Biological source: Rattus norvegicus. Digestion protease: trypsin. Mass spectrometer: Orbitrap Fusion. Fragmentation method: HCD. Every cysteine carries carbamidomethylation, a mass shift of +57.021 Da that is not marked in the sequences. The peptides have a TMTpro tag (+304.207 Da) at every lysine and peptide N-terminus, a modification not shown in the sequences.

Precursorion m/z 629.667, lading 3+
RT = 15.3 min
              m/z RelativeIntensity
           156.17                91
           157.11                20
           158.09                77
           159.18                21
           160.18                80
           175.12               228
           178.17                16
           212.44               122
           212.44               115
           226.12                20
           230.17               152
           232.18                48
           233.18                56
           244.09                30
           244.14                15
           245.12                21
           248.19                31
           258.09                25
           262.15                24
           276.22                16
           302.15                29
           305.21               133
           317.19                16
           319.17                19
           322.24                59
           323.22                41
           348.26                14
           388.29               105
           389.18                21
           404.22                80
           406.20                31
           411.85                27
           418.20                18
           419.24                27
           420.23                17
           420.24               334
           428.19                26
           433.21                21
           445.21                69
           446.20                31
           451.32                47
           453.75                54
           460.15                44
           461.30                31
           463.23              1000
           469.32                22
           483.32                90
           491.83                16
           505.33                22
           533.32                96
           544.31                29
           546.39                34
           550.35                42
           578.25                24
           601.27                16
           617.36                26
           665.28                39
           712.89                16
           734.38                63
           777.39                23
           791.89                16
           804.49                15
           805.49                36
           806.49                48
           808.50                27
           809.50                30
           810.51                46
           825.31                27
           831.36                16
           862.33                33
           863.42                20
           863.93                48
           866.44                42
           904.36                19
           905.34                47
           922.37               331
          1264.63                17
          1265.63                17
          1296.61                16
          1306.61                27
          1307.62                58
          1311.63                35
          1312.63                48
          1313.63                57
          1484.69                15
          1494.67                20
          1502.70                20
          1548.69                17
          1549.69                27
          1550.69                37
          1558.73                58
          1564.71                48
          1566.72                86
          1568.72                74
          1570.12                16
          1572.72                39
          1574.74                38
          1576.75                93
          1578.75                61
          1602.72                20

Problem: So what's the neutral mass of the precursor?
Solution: Neutral mass: 1885.979 Da; formula: (m/z − 1.00728) × 3.

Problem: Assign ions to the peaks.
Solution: 463.23 y5 | 420.24 b1 | 922.37 y9 | 175.12 y1 | 305.21 tag ion | 533.32 b2 | 483.32 b3^2+ | 158.09 y1-NH3 | 445.21 y5-H2O | 734.38 y11^2+ | 905.34 y9-NH3 | 460.15 int(PCSD) | 665.28 y7 | 546.39 int(LK) | 446.20 y5-NH3 | 406.20 y4 | 302.15 y3-NH3 | 825.31 y8 | 258.09 int(PC) | 578.25 y6 | 262.15 y2 | 505.33 a2 | 245.12 y2-NH3 | 389.18 y4-NH3 | 157.11 y1-H2O | 904.36 y9-H2O | 319.17 y3 | 712.89 b7^2+ | 244.14 y2-H2O

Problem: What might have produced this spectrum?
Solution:
#1 DLKPCSDGSGSR	99%

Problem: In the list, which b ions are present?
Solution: b1, b2, b3 and b7.

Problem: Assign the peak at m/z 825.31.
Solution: m/z 825.31 is due to y8, that is, the last 8 residues (CSDGSGSR), charge 1+.

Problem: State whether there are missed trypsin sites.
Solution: Missed sites: 0.

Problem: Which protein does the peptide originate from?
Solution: Synaptotagmin-7 (Syt7, Q62747), residues 256 to 267.